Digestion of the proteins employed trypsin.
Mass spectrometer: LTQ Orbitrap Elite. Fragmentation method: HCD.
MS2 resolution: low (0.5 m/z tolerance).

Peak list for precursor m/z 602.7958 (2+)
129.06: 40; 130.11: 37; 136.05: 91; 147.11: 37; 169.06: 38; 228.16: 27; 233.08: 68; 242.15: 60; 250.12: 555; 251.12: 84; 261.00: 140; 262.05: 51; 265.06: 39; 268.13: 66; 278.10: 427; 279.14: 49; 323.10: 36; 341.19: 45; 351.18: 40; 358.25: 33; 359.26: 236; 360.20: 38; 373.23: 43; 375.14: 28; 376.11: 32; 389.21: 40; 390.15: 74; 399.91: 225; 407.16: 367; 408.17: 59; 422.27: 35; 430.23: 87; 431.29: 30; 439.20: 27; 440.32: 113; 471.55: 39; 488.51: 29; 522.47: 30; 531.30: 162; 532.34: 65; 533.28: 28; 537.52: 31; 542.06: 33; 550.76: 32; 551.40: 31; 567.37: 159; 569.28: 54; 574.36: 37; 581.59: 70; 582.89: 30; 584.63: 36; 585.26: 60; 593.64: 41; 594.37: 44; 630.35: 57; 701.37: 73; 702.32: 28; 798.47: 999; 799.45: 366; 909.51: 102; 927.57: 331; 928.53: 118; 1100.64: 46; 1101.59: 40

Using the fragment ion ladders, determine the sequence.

Charge 2+ and m/z 602.7958 put the neutral mass of the precursor at 1203.577 Da.

The y series is read from the C-terminus and starts from water plus a proton (19.018):
y1 147.11: +128.09 = K/Q
y3 359.26: +212.15 = perhaps D + P, or L/I + V (order unknown)
y4 430.23: +70.97 = A
y5 531.30: +101.07 = T
y6 630.35: +99.05 = V
y7 701.37: +71.02 = A
y8 798.47: +97.10 = P
y9 927.57: +129.10 = E
The last y ion falls 277.01 short of MH+, which corresponds to perhaps N + Y (order unknown)

b series (read from the N-terminus; start 1.007, a proton):
b2 278.10: +277.09 = perhaps N + Y (order unknown)
b3 407.16: +129.06 = E

Putting the steps together: {277.09}EPAVTA{212.15}(K/Q). This is not a full sequence.

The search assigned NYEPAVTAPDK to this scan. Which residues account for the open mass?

Gap 277.09 -> NY (277.106)
Gap 212.15 -> PD (212.080)
Whole peptide: calculated 1203.577 Da, measured 1203.577.

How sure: near certain
Labelled peaks:
  129.06 y1-H2O+
  136.05 immonium Y
  147.11 y1+
  250.12 a2+
  261.00 b2-NH3+
  278.10 b2+
  341.19 y3-H2O+
  351.18 y7++
  359.26 y3+
  360.20 y3+ 13C
  389.21 b3-H2O+
  390.15 b3-NH3+
  399.91 y8++
  407.16 b3+
  408.17 b3+ 13C
  430.23 y4+
  431.29 y4+ 13C
  531.30 y5+
  532.34 y5+ 13C
  630.35 y6+
  701.37 y7+
  702.32 y7+ 13C
  798.47 y8+
  799.45 y8+ 13C
  909.51 y9-H2O+
  927.57 y9+
  928.53 y9+ 13C